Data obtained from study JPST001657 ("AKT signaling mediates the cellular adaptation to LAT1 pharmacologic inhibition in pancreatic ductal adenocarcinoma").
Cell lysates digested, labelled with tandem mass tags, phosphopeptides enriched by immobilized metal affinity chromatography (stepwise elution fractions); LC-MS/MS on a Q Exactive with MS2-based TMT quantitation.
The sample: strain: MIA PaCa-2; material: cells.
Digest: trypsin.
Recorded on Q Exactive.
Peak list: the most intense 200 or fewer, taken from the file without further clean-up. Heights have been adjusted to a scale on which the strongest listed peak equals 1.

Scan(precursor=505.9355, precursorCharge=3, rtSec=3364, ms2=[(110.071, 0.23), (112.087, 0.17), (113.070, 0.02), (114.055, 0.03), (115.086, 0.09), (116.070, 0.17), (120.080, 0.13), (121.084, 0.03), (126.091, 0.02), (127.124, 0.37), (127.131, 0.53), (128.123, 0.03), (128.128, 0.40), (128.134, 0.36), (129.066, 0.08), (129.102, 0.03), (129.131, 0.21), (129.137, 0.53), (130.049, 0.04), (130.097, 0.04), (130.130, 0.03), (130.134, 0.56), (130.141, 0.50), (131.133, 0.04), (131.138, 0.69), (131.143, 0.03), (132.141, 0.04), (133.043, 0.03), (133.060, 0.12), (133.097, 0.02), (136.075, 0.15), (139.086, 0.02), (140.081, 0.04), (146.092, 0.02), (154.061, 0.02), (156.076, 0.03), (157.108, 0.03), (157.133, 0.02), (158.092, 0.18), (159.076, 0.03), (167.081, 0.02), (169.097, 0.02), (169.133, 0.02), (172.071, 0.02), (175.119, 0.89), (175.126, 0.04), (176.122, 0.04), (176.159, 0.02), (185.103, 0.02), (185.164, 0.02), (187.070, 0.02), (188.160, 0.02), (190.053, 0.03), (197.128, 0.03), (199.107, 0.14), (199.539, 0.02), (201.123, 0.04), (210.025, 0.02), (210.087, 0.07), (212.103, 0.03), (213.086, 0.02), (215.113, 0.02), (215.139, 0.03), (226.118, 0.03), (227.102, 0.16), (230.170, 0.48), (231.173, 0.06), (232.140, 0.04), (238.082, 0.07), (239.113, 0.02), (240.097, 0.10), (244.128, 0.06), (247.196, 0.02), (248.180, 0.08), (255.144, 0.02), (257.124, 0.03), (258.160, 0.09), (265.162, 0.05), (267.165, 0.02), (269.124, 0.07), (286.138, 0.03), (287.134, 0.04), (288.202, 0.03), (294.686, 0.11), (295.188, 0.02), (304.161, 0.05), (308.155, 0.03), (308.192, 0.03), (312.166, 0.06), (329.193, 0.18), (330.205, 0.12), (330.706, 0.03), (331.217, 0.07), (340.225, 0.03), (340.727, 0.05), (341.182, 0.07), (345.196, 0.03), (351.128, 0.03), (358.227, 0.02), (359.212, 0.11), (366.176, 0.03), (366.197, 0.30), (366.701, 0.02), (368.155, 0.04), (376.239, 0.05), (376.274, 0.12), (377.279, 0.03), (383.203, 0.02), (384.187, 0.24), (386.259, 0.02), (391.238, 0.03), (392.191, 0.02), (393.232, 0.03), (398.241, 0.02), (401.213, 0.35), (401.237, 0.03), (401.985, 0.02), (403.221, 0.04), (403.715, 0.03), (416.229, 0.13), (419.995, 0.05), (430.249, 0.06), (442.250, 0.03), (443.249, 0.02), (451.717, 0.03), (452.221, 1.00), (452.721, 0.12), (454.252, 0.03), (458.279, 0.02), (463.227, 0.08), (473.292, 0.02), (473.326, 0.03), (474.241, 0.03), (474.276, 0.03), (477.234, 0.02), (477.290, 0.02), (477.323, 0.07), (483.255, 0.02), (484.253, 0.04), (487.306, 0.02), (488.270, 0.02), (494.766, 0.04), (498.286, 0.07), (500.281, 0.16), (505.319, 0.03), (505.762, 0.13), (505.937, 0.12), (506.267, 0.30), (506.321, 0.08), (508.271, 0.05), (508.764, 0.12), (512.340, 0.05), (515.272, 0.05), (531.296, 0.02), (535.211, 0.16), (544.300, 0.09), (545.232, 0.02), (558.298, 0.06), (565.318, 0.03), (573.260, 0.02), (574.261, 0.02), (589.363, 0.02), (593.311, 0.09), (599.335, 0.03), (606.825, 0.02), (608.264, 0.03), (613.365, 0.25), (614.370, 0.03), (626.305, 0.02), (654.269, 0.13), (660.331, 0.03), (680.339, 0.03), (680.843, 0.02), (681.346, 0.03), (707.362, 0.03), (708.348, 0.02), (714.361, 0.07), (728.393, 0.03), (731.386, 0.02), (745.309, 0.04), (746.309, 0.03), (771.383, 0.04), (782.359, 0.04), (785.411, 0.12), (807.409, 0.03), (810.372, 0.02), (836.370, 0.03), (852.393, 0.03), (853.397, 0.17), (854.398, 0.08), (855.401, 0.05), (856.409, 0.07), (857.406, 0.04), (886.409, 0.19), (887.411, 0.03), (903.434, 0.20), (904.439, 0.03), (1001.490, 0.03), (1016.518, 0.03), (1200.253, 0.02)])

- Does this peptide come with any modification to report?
  Yes, as follows: a TMT 6/10/11-plex tag on the N-terminus and deamidation on N4.

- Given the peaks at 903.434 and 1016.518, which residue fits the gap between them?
  The spacing of 113.084 matches leucine or isoleucine (L/I), whose residue mass is 113.084.

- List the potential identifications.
  [+229.1629]-ERTN[+0.9840]GDIVPER
Chance of being right: 95%

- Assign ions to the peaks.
  112.087 immonium R-NH3; 127.124 reporter ion; 127.131 reporter ion; 128.123 reporter ion; 128.128 reporter ion; 128.134 reporter ion; 129.131 reporter ion; 129.137 reporter ion; 130.130 reporter ion; 130.134 reporter ion; 130.141 reporter ion; 131.133 reporter ion; 131.138 reporter ion; 131.143 reporter ion; 132.141 reporter ion M+1; 157.108 y1-H2O; 158.092 y1-NH3; 169.133 VP-CO internal; 175.119 y1; 176.122 y1 M+1; 197.128 VP internal; 199.107 PE-CO internal; 227.102 PE internal; 230.170 tag ion; 231.173 tag ion M+1; 258.160 b2 2+; 286.138 GDI internal; 287.134 y2-NH3; 304.161 y2; 331.217 a1; 359.212 b1; 366.197 b4 2+; 366.701 b4 2+ M+1; 383.203 y3-H2O; 384.187 y3-NH3; 401.213 y3; 452.221 b6 2+; 452.721 b6 2+ M+1; 483.255 y4-NH3; 498.286 b2-NH3; 500.281 y4; 505.937 parent 3+; 508.764 b7 2+; 558.298 b8 2+; 599.335 b3-NH3; 606.825 b9 2+; 613.365 y5; 614.370 y5 M+1; 714.361 b4-NH3; 728.393 y6; 731.386 b4; 771.383 b5-NH3; 785.411 y7; 886.409 b6-NH3; 887.411 b6-NH3 M+1; 903.434 b6; 904.439 b6 M+1; 1001.490 y9; 1016.518 b7

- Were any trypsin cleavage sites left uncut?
  1: after R2.

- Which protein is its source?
  RNA exonuclease 4 (REXO4, Q9GZR2), residues 161 to 171.